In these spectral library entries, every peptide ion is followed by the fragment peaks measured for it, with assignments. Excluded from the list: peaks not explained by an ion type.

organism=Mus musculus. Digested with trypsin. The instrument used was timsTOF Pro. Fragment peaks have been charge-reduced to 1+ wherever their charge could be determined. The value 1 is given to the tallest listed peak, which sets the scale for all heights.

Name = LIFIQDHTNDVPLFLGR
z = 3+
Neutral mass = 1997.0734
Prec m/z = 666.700
|peak_mz|RA|assignment|
|:---|:---|:---|
|199.18|0.01|a2|
|227.17|0.01|b2|
|345.22|0.01|y3|
|374.24|0.04|b3|
|492.29|0.07|y4|
|605.38|0.06|y5|
|685.41|0.02|y6-17|
|702.43|0.52|y6|
|747.38|0.01|y13-18^2|
|801.50|0.05|y7|
|916.53|0.02|y8|
|1030.57|0.02|y9|
|1131.62|0.04|y10|
|1197.59|0.13|b10|
|1250.66|0.02|y11-18|
|1268.68|0.07|y11|
|1296.66|0.04|b11|
|1383.70|0.06|y12|
|1494.74|0.06|y13-17|
|1511.76|0.15|y13|
|1606.83|0.03|y14-18|
|1624.85|0.20|y14|
|1753.90|0.12|y15-18|
|1771.92|1.00|y15|
|1885.00|0.13|y16|
Certainty: firm, 99%

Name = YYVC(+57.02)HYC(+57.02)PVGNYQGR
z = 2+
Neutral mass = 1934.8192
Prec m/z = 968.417
|peak_mz|RA|assignment|
|:---|:---|:---|
|327.13|0.02|b2|
|426.20|0.01|b3|
|461.16|0.01|int. C(+57.02)HY|
|523.26|0.01|y4|
|637.30|0.01|y5|
|694.32|0.03|y6|
|695.29|0.04|a5|
|723.29|0.05|b5|
|793.39|0.01|y7|
|858.36|0.02|a6|
|886.36|0.06|b6|
|890.45|0.12|y8|
|1046.39|0.03|b7|
|1050.48|0.09|y9|
|1213.54|0.06|y10|
|1350.60|0.06|y11|
|1510.63|0.09|y12|
|1609.70|0.07|y13|
|1935.83|1.00|prec|
Certainty: firm, 99%